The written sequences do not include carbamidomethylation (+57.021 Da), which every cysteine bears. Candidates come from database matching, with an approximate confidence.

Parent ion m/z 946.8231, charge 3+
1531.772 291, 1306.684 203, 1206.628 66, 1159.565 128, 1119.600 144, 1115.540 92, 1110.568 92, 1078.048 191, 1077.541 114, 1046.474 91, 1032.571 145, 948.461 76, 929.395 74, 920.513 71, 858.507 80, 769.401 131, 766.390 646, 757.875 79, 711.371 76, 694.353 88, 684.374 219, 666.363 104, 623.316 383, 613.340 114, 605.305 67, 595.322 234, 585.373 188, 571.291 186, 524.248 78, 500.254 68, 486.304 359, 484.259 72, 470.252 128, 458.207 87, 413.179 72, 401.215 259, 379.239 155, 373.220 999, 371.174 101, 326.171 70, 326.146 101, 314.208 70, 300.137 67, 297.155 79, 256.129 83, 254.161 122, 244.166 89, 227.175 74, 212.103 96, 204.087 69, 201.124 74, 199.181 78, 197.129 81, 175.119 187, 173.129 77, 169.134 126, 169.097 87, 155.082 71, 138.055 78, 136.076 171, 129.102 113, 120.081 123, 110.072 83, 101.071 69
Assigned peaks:
175.119 → y1
373.220 → y3
486.304 → y4
585.373 → y5
858.507 → y8
1032.571 → y10
1119.600 → y11
1206.628 → y12
1531.772 → y16
766.390 → y16 2+
1077.541 → y24 2+
227.175 → b2
314.208 → b3
613.340 → b6
684.374 → b7
1110.568 → b13
1306.684 → b15
757.875 → y16-NH3 2+
595.322 → b6-H2O
666.363 → b7-H2O
199.181 → a2
155.082 → internal PG
169.097 → internal PA
169.134 → internal PV-CO
173.129 → internal IS-CO
197.129 → internal PV
201.124 → internal IS
212.103 → internal GGP
256.129 → internal SPA
300.137 → internal PAM
326.146 → internal PGGN
371.174 → internal PAMA
413.179 → internal PGGNS
1078.048 → y24 2+ iso1
Candidate: LISPAMAPGSAGGPVPGGNSSSSSSVVIPTR picked at isotope +1 (90%)
Modified residues: none | Calculated mass: 2836.4389 Da | Precursor neutral mass: 2837.447 Da (M+1 peak)

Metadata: Organism of origin: Homo sapiens. Sample details: strain: SH-SY5Y; material: cells; genotype: tetracycline-inducible TrkA expression, induced; treatment: NGF, unstimulated control (SILAC mix); method: Q Exactive, triple SILAC labelling; extract: whole proteome, fractionated; silac time points: 0, 24, 48 h; fraction: F4. Peptides were produced with trypsin as the protease. Fragment ions were generated by HCD.